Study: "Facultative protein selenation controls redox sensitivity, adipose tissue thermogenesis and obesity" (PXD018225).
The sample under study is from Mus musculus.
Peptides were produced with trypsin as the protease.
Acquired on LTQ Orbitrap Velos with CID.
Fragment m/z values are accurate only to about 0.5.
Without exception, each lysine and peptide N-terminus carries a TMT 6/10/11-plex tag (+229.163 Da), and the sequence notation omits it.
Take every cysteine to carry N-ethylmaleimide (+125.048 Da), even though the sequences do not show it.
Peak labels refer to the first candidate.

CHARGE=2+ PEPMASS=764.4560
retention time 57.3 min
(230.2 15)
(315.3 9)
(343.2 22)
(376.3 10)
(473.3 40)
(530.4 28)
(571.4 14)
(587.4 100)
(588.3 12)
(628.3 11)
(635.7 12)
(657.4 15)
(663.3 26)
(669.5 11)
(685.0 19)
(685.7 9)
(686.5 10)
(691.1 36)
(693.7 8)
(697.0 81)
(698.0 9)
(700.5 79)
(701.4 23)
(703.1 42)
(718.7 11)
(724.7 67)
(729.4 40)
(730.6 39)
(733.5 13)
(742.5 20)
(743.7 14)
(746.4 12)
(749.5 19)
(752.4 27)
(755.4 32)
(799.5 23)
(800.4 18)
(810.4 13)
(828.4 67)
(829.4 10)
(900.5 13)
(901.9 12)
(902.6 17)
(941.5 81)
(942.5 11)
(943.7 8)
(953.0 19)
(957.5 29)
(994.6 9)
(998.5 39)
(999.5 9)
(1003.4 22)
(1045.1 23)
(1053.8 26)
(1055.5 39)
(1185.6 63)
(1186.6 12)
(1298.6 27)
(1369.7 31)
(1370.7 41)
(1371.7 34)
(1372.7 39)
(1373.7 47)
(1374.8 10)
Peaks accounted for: 376.3 -> y1 +K | 473.3 -> y2 +P | 530.4 -> y3 +G | 587.4 -> y4 +G | 700.5 -> y5 +L | 799.5 -> y6 +V | 900.5 -> y7 +T | 957.5 -> y8 +G | 1185.6 -> y9 +C | 343.2 -> b1 +L | 571.4 -> b2 +C | 628.3 -> b3 +G | 729.4 -> b4 +T | 828.4 -> b5 +V | 941.5 -> b6 +L | 998.5 -> b7 +G | 1055.5 -> b8 +G | 810.4 -> b5-H2O | 315.3 -> a1 | 755.4 -> prec-H2O++ | 588.3 -> y4 M+1 | 829.4 -> b5 M+1 | 942.5 -> b6 M+1 | 999.5 -> b7 M+1 | 1186.6 -> y9 M+1
Sequences that fit: {"LCGTVLGGPK": 0.99}
Backbone bonds with an ion: 9 of 9
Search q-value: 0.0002
Protein's organism: Mus musculus
Observed mass: 1526.897 Da